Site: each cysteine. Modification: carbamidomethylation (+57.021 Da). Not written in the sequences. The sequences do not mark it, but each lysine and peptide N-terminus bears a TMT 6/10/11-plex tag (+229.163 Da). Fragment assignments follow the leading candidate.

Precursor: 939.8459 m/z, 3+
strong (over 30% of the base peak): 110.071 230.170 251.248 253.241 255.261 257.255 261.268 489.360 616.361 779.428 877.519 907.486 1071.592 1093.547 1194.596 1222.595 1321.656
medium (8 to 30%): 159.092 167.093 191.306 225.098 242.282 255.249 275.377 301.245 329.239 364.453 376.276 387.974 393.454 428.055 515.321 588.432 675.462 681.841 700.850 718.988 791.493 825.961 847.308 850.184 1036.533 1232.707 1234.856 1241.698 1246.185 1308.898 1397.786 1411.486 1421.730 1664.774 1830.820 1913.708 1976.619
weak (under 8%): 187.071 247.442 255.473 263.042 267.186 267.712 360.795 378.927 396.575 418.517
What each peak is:
110.071  imm(H)
159.092  imm(W)
187.071  int. EG
225.098  int. HS
230.170  whole tag
301.245  a1
329.239  b1
376.276  y1
489.360  y2
515.321  b2
588.432  y3
616.361  b3
675.462  y4
779.428  b4
877.519  y6
907.486  b5
1036.533  b6
1071.592  y8
1093.547  b7
1194.596  a8
1222.595  b8
1241.698  y10
1321.656  b9
1397.786  y12
Best match: VWTYQEGEVVGVGIGHSDSVIK 0.99
Monoisotopic mass: 2816.5114 Da
Share of listed intensity explained: 52%
Bonds covered: 17 of 21
Observed mass: 2816.516 Da
Residues whose order the peaks leave open: G11-V12, G13-I14, G15-H16, S17-D18

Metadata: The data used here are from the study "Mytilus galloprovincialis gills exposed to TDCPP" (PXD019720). The sample originates from Mytilus galloprovincialis. Conditions of this sample: run type: fraction series; material: gills; mixed conditions: control, solvent control (acetone) and TDCPP 10 µg/L at 7 and 28 days; extract: high pH reversed-phase peptide fraction; fraction: fraction 5. The protein sample was treated with trypsin for digestion. Run on LTQ Orbitrap Elite.